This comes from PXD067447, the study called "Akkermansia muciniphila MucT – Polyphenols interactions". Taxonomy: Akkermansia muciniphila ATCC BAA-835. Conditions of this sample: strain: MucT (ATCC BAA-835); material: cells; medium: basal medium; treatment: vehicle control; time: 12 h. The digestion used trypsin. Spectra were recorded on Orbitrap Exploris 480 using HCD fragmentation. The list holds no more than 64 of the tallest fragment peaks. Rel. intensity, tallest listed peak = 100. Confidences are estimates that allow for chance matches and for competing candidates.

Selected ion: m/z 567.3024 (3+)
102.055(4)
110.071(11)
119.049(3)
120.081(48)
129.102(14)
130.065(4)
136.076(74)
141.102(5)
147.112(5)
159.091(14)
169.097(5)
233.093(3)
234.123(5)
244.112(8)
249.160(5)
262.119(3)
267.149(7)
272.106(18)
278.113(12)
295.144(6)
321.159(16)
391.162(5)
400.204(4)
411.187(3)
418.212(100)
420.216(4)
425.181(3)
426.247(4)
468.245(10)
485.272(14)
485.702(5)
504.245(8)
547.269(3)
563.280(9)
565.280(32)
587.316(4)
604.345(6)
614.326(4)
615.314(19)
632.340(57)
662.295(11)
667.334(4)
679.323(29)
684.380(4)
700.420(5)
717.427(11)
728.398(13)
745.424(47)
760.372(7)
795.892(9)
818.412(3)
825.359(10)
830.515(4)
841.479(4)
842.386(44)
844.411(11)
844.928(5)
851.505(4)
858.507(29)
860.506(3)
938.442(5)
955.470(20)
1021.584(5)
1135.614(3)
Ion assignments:
| m/z | ion |
|---|---|
| 147.112 | y1 |
| 321.159 | y2 |
| 418.212 | y3 |
| 565.280 | y4 |
| 679.323 | y5 |
| 842.386 | y6 |
| 955.470 | y7 |
| 485.272 | b4 |
| 632.340 | b5 |
| 745.424 | b6 |
| 858.507 | b7 |
| 1135.614 | b9 |
| 129.102 | y1-18 |
| 400.204 | y3-18 |
| 547.269 | y4-18 |
| 662.295 | y5-17 |
| 825.359 | y6-17 |
| 938.442 | y7-17 |
| 468.245 | b4-17 |
| 614.326 | b5-18 |
| 615.314 | b5-17 |
| 728.398 | b6-17 |
| 841.479 | b7-17 |
| 604.345 | a5 |
| 717.427 | a6 |
| 830.515 | a7 |
| 234.123 | int. NF-28 |
| 244.112 | int. PC(pam)-28 |
| 262.119 | int. NF |
| 272.106 | int. PC(pam) |
| 278.113 | int. YN |
| 391.162 | int. ENF |
| 425.181 | int. YNF |
| 504.245 | int. LENF |
| 102.055 | immonium E |
| 120.081 | immonium F |
| 136.076 | immonium Y |
Peptide matches:
1) KLENFLIYNFPC(pam)K | high
Mods: propionamide on C12 | Molecular formula: C81H122N18O20S | Share of listed intensity explained: 82% | Bonds covered: 9 of 12 | Species: Akkermansia muciniphila | Order not fixed by the main ion series: K1-N4